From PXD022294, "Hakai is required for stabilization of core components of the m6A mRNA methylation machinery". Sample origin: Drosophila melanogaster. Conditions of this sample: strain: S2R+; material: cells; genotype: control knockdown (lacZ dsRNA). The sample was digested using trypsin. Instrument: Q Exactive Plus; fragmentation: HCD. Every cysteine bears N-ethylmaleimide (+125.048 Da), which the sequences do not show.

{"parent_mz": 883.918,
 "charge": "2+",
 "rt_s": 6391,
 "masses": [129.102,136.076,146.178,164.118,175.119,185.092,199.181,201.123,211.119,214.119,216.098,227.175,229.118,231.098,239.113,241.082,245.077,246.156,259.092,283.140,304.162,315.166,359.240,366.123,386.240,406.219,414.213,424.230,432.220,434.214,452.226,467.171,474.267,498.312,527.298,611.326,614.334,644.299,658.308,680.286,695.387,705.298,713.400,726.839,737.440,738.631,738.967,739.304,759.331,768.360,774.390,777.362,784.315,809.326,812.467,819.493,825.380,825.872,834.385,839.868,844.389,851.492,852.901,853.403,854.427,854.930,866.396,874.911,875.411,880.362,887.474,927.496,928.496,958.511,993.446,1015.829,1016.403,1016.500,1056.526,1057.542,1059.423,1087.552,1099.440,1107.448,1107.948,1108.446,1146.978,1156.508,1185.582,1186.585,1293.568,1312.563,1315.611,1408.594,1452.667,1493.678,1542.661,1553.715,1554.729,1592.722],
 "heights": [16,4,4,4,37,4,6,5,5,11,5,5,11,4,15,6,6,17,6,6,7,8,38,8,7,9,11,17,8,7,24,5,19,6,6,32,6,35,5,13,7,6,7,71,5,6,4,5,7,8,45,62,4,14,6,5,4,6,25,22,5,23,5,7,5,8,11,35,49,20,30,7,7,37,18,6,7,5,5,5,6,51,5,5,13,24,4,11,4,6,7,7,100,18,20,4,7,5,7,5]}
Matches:
1) VNTHCEALYHDIAR - near certain
Chemical formula: C76H115N23O24S
Calculated mass: 1765.8206 Da
Matched intensity: 69%
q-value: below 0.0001
Protein: Eukaryotic translation initiation factor 3 subunit A (eIF3a, Q9VN25)
Position in protein: 170-183
Protein's organism: Drosophila melanogaster
Assignments: 175.119 [y(1)], 246.156 [y(2)], 359.240 [y(3)], 474.267 [y(4)], 611.326 [y(5)], 774.390 [y(6)], 887.474 [y(7)], 958.511 [y(8)], 1087.552 [y(9)], 1315.611 [y(10)], 658.308 [y(10)^2+], 1452.667 [y(11)], 726.839 [y(11)^2+], 1553.715 [y(12)], 777.362 [y(12)^2+], 834.385 [y(13)^2+], 214.119 [b(2)], 315.166 [b(3)], 452.226 [b(4)], 680.286 [b(5)], 809.326 [b(6)], 880.362 [b(7)], 993.446 [b(8)], 1156.508 [b(9)], 1293.568 [b(10)], 1408.594 [b(11)], 1592.722 [b(13)], 768.360 [y(12)-18^2+], 825.380 [y(13)-18^2+], 825.872 [y(13)-17^2+], 434.214 [b(4)-18], 424.230 [a(4)], 874.911 [p-18^2+], 875.411 [p-17^2+], 201.123 [int(DI-28)], 211.119 [int(TH-28)], 216.098 [int(NT)], 229.118 [int(DI)], 239.113 [int(TH)], 366.123 [int(HC)], 414.213 [int(LYH)], 467.171 [int(THC)], 136.076 [imm. Y], 1554.729 [y(12) isotope]